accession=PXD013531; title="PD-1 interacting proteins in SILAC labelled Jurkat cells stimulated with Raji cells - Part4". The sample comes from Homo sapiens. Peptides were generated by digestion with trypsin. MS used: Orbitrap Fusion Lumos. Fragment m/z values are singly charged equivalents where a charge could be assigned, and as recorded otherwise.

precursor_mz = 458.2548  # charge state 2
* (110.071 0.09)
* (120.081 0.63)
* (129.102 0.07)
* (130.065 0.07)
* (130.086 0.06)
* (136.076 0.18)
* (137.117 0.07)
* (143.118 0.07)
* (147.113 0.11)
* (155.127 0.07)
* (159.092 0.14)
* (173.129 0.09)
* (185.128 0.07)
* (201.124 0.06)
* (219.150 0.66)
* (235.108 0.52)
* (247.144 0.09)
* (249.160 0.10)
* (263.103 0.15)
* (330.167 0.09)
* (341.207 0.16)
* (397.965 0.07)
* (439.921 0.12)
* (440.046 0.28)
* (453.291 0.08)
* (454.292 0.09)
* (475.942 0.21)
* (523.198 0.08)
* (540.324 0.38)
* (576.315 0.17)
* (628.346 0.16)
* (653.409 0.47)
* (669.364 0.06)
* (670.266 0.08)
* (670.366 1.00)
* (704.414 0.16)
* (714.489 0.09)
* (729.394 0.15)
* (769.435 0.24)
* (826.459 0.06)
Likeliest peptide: DFLSGIQK[Label:13C(6)15N(2)]
Conf.: near certain
PTMs: a heavy SILAC label on K8
Calculated mass: 914.4953 Da
Share of listed intensity explained: 31%
Cleavages seen: 4 of 7
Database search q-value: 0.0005
Residues the ladder does not order: D1-F2, G5-Q7
Assigned peaks:
m/z 155.13: y_1
m/z 453.29: y_4
m/z 540.32: y_5
m/z 653.41: y_6
m/z 263.10: b_2
m/z 137.12: y_1-H2O
m/z 235.11: a_2
m/z 120.08: immonium F